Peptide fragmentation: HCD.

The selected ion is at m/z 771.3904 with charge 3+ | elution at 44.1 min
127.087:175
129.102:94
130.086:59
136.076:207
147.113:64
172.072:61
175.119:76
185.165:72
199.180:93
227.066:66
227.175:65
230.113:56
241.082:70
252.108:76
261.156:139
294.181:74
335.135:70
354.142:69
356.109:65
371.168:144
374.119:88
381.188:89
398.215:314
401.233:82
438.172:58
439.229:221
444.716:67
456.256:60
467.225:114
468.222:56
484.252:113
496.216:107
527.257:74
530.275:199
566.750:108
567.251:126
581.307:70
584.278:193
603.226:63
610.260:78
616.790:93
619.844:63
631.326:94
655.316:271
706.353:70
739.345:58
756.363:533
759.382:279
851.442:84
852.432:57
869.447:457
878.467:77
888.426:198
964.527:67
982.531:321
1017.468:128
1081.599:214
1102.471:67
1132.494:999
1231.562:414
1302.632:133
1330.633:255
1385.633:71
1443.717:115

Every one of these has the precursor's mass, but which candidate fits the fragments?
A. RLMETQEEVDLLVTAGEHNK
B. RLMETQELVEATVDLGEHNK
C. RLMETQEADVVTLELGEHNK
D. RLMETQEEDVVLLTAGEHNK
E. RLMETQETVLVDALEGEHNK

Option: D; peptide: RLMETQEEDVVLLTAGEHNK. How many b and y ions does each candidate match? 16 for A, 11 for B, 12 for C, 22 for D and 11 for E.

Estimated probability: 0.99
Peak annotations: 1132.494 -> b9; 756.363 -> y7; 869.447 -> y8; 1231.562 -> b10; 982.531 -> y9; 398.215 -> y3; 759.382 -> b6; 655.316 -> y6; 1330.633 -> b11; 1081.599 -> y10; 530.275 -> b4; 888.426 -> b7; 584.278 -> y5; 127.087 -> b2-NH3(2+); 261.156 -> y2; 1302.632 -> a11; 1017.468 -> b8; 567.251 -> y5-NH3; 1443.717 -> b12; 566.750 -> b9(2+); 129.102 -> y1-H2O; 631.326 -> b5; 199.180 -> internal-LL-CO; 381.188 -> y3-NH3; 374.119 -> internal-EED; 851.442 -> y8-H2O; 401.233 -> b3; 252.108 -> internal-HN; 527.257 -> y4; 444.716 -> b7(2+); 964.527 -> y9-H2O; 227.175 -> internal-LL; 356.109 -> internal-EED-H2O; 147.113 -> y1; 130.086 -> y1-NH3; 438.172 -> internal-GEHN; 230.113 -> internal-TQ